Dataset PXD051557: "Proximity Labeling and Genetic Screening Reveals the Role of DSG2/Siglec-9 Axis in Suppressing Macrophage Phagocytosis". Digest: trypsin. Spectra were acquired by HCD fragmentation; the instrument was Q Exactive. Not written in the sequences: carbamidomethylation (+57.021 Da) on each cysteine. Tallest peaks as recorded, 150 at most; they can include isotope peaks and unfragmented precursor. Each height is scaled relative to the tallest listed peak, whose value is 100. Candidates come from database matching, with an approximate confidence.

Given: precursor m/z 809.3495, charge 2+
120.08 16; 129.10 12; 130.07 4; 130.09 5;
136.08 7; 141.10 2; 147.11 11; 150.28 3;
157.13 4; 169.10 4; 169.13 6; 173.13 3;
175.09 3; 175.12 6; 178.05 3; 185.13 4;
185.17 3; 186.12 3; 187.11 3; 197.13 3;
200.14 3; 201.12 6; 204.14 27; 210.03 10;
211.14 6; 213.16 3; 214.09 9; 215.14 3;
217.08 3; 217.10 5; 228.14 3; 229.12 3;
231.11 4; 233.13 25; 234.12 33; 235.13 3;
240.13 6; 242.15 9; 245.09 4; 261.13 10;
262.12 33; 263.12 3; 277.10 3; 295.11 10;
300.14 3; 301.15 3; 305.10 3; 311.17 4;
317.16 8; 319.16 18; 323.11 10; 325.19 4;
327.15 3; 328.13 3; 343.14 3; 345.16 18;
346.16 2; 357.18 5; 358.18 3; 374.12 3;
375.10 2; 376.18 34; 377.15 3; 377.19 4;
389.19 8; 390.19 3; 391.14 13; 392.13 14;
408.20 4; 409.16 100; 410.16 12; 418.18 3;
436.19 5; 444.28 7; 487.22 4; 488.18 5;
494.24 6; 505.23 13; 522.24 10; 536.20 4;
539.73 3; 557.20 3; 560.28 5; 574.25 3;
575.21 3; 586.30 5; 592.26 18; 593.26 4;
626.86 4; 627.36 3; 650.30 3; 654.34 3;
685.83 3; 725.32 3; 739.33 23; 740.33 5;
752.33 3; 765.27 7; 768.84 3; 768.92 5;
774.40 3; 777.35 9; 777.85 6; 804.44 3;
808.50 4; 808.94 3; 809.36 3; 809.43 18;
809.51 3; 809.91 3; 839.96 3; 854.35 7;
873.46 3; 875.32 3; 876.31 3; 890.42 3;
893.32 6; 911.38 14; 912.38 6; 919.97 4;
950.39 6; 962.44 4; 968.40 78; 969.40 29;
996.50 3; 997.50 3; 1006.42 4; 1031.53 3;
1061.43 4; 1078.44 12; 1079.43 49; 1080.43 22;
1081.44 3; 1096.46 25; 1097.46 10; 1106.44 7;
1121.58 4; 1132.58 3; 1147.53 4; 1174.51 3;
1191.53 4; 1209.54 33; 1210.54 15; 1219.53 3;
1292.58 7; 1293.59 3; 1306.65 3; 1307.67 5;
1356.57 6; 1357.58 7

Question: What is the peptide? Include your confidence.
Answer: NFM(+15.99)IQGGDFSEGN(+0.98)GK - 99%

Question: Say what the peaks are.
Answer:
147.11 y1
204.14 y2
319.16 y3
376.18 y4
505.23 y5
592.26 y6
739.33 y7
854.35 y8
911.38 y9
968.40 y10
1096.46 y11
1209.54 y12
1356.57 y13
752.33 y14^2+
262.12 b2
409.16 b3
522.24 b4
650.30 b5
129.10 y1-H2O
130.09 y1-NH3
186.12 y2-H2O
187.11 y2-NH3
301.15 y3-H2O
358.18 y4-H2O
487.22 y5-H2O
574.25 y6-H2O
950.39 y10-H2O
1078.44 y11-H2O
1079.43 y11-NH3
539.73 y11-H2O^2+
1191.53 y12-H2O
1292.58 y13-CH4SO
245.09 b2-NH3
345.16 b3-CH4SO
391.14 b3-H2O
392.13 b3-NH3
586.30 b5-CH4SO
962.44 b9-CH4SO
234.12 a2
494.24 a4
777.35 parent-CH4SO^2+
217.08 int. SE
233.13 int. M(+15.99)I-CO
242.15 int. IQ
261.13 int. M(+15.99)I
295.11 int. FM(+15.99)
377.15 int. GGDF
389.19 int. M(+15.99)IQ
408.20 int. FM(+15.99)I
120.08 F immonium
235.13 a2 M+1
263.12 b2 M+1
346.16 b3-CH4SO M+1
377.19 y4 M+1
390.19 int. M(+15.99)IQ M+1
410.16 b3 M+1
593.26 y6 M+1
740.33 y7 M+1
777.85 parent-CH4SO^2+ M+1
912.38 y9 M+1
969.40 y10 M+1
1080.43 y11-NH3 M+1
1081.44 y11-NH3 M+2
1097.46 y11 M+1
1210.54 y12 M+1
1293.59 y13-CH4SO M+1
1357.58 y13 M+1

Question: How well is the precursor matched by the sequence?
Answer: That is an error of +4.2 ppm, since the calculated m/z is 809.3461.

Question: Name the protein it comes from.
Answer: NK-tumor recognition protein (NKTR, P30414), residues 70 to 84.

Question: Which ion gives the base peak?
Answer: The peak at m/z 409.16 is b3: the first 3 residues (NFM), charge 1+.

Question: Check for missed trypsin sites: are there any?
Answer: Missed cleavages: none.